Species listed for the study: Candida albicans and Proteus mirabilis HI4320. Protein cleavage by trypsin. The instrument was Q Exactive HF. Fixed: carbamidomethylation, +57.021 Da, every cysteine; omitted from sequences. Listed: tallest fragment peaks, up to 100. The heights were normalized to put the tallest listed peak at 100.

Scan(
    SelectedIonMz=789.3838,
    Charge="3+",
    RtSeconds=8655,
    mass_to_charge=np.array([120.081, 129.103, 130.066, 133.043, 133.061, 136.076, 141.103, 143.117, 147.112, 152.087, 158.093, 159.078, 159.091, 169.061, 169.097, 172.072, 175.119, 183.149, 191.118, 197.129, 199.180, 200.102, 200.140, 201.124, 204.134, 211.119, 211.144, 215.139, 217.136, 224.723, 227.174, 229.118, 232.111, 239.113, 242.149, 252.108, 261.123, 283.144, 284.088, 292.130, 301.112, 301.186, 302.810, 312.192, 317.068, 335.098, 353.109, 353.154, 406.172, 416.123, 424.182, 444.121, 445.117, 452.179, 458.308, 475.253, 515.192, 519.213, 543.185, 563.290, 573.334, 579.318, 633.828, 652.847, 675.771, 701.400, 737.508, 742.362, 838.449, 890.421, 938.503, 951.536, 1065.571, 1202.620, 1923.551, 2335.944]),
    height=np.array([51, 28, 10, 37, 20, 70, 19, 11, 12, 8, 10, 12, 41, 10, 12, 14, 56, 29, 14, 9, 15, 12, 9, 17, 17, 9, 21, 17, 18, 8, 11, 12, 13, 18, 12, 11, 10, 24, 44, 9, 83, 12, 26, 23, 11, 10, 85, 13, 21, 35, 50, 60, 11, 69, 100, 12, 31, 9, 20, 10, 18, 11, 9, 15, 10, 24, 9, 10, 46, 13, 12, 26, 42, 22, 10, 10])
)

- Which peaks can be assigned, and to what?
  175.119 y1+ +R, 458.308 y4+ +GIL, 573.334 y5+ +D, 701.400 y6+ +Q, 838.449 y7+ +H, 951.536 y8+ +L, 1065.571 y9+ +N, 1202.620 y10+ +H, 169.061 b2+ +(pyro)-QG, 284.088 b3+ +D, 444.121 b4+ +C, 543.185 b5+ +V, 158.093 y1-NH3+, 416.123 a4+, 515.192 a5+, 301.112 internal QDG, 312.192 internal PLT, 353.154 internal THN, 475.253 internal YPLT, 563.290 internal PLTHN, 120.081 imm F, 133.043 imm C(cam), 136.076 imm Y

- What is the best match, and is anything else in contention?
  (pyro)-QGDCVFYPLTHNLHQDGILR
Confidence: secure
Also possible: none close

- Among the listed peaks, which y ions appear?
  y1, y4, y5, y6, y7, y8, y9 and y10.

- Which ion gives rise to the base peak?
  The peak at m/z 458.308 is assigned to y4+, which represents the last 4 residues (GILR), charge 1+.